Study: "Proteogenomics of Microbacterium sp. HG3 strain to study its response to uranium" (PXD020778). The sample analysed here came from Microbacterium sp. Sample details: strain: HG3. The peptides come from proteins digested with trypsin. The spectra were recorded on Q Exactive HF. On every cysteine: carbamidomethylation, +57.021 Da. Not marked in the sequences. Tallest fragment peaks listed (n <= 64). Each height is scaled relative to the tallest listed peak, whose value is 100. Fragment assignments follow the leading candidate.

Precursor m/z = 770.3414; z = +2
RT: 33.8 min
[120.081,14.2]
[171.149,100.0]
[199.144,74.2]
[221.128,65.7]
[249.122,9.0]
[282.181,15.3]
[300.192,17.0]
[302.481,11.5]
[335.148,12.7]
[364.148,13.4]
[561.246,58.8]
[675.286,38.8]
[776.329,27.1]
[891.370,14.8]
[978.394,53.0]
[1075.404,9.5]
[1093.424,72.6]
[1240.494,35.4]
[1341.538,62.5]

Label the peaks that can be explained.
imm F (120.081), a2 (171.149), b2 (199.144), internal-TF-CO (221.128), internal-TF (249.122), b3-H2O (282.181), b3 (300.192), y2 (335.148), internal-TFD (364.148), y4 (561.246), y5 (675.286), y6 (776.329), y7 (891.370), y8 (978.394), y9-H2O (1075.404), y9 (1093.424), y10 (1240.494), y11 (1341.538)

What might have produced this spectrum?
VVTFDSDTNPECR
Confidence in the match: 99%

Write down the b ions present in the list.
b2 and b3.